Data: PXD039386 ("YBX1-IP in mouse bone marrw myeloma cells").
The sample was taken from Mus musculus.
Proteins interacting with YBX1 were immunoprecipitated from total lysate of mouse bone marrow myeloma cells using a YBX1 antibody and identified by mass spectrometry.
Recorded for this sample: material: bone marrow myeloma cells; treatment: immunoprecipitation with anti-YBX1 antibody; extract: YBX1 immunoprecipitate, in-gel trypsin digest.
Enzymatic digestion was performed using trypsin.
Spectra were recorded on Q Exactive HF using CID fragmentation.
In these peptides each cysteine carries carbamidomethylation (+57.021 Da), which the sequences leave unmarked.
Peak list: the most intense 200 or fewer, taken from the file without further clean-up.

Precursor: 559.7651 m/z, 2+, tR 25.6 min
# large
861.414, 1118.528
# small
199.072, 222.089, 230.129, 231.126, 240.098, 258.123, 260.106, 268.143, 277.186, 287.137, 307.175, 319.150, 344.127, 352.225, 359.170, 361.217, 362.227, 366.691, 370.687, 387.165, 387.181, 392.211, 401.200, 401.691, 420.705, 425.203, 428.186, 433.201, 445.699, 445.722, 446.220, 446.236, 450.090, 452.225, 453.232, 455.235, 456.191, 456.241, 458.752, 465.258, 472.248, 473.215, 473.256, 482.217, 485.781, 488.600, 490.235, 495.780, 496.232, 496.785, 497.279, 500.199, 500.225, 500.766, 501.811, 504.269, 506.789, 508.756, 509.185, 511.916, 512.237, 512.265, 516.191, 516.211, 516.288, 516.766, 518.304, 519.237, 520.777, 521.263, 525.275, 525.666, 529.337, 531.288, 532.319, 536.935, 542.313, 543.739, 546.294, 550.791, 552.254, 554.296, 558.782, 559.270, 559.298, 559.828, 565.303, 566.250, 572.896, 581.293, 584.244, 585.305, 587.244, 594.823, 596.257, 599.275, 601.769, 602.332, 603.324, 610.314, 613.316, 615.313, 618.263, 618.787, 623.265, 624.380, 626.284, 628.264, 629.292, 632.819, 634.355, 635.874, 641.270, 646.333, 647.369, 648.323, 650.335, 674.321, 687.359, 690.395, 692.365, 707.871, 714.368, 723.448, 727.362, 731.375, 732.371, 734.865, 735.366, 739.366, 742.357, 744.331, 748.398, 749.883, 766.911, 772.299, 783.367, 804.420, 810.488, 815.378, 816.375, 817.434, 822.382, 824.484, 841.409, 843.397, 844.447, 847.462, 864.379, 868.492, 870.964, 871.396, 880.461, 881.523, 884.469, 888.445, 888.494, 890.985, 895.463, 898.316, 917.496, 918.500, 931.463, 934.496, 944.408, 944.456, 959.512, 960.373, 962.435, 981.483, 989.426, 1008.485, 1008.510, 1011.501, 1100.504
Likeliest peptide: unidentified